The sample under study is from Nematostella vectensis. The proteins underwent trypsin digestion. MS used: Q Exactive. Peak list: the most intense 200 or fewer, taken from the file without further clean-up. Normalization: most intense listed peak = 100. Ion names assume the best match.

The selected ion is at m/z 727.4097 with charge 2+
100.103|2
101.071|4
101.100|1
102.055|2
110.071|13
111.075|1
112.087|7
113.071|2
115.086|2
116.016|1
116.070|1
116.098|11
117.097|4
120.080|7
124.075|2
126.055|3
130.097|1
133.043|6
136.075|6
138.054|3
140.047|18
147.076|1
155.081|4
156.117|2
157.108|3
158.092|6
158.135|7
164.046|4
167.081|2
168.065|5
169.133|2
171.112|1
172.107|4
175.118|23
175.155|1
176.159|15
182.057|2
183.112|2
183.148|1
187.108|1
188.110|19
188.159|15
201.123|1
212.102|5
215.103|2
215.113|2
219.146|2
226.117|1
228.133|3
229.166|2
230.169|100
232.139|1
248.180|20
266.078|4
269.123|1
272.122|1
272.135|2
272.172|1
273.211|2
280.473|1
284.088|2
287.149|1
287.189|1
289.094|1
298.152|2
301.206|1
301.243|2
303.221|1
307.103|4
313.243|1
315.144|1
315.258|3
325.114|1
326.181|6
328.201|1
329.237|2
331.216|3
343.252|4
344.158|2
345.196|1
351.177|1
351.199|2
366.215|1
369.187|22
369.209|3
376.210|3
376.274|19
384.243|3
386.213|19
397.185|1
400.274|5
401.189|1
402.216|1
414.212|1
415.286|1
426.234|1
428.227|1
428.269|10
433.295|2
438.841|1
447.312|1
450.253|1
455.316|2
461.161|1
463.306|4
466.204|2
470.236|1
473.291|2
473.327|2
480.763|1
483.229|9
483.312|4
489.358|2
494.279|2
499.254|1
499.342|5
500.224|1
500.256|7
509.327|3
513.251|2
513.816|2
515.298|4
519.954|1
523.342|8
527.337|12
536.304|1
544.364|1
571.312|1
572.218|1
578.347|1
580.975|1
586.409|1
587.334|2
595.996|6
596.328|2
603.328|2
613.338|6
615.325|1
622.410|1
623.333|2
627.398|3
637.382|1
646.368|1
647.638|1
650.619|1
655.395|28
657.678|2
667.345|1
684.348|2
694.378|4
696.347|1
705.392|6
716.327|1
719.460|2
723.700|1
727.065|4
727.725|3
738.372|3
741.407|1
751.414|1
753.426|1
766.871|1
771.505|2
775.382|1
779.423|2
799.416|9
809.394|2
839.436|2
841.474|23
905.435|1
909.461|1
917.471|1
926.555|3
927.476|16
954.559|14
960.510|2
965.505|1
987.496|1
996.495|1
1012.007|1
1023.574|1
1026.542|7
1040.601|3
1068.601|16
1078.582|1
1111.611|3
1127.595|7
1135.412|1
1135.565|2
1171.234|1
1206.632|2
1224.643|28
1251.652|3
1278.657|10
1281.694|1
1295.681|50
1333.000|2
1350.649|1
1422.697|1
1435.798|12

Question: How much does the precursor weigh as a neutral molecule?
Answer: Subtract 1.00728 from the m/z and multiply the result by 2: 1452.805 Da.

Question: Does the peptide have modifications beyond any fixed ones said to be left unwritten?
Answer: Yes, this peptide carries a TMT 6/10/11-plex tag on the N-terminus.

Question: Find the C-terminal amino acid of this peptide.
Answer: Arginine, symbol R.

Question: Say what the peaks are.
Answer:
y1+ 175.12
y2+ 232.14
y4+ 386.21
y5+ 500.26
y6+ 613.34
y7+ 799.42
y8+ 927.48
y9+ 1026.54
y10+ 1127.60
b2+ 428.27
b3+ 527.34
b4+ 655.40
b5+ 841.47
b6+ 954.56
b7+ 1068.60
y1-H2O+ 157.11
y1-NH3+ 158.09
y2-NH3+ 215.11
y3-NH3+ 272.14
y4-NH3+ 369.19
y5-NH3+ 483.23
b3-H2O+ 509.33
b4-H2O+ 637.38
a2+ 400.27
a3+ 499.34
a4+ 627.40
a7+ 1040.60
internal PGG 212.10
internal NPG 269.12
internal VQW 414.21
internal QWI 428.23
immonium Q 101.07
immonium R-NH3 112.09
tag ion 230.17

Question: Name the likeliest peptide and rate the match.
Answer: (tmt)-PTVQWINPGGR
How sure: confident, 99%